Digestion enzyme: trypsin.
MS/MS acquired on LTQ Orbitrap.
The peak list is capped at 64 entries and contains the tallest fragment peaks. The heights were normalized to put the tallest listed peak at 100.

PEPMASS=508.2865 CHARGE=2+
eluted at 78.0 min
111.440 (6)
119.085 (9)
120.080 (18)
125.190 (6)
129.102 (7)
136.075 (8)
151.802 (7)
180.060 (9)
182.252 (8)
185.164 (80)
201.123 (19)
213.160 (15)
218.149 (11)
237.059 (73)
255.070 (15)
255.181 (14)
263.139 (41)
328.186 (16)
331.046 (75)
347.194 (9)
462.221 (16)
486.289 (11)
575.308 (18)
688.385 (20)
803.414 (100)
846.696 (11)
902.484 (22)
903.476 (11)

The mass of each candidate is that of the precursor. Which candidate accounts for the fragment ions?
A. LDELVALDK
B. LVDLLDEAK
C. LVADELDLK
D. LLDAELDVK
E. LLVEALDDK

B. b and y ions that find a matching peak: 1 for A, 9 for B, 3 for C, 1 for D and 1 for E.

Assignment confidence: confident
What each peak is: 129.102 [y1-H2O]; 185.164 [a2]; 201.123 [y2-NH3]; 213.160 [b2]; 218.149 [y2]; 328.186 [b3]; 347.194 [y3]; 462.221 [y4]; 575.308 [y5]; 688.385 [y6]; 803.414 [y7]; 902.484 [y8]